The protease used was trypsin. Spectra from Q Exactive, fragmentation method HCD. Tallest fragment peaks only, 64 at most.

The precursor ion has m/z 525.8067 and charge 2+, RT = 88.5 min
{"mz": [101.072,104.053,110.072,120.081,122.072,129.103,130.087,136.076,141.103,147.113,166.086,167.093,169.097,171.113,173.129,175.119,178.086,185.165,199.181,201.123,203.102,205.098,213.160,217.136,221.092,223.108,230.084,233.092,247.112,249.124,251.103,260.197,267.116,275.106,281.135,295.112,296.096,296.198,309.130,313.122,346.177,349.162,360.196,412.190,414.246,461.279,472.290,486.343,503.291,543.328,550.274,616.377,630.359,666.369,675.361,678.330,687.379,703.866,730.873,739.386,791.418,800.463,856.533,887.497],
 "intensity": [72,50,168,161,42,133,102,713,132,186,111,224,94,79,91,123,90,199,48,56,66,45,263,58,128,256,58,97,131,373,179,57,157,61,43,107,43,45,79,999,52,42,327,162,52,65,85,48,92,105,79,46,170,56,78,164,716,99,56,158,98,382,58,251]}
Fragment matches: immonium Q at 101.072 | immonium H at 110.072 | y1-H2O at 129.103 | y1-NH3 at 130.087 | y1 at 147.113 | a1 at 167.093 | y2 at 260.197 | a2 at 281.135 | b2 at 309.130 | b4 at 550.274 | b5 at 678.330 | b6 at 791.418 | y7 at 856.533
Proposed peptide: H[+57.0215]NIQQLLK - less likely or [+57.0215]-HNIQQLLK - less likely
Measured neutral mass: 1049.599 Da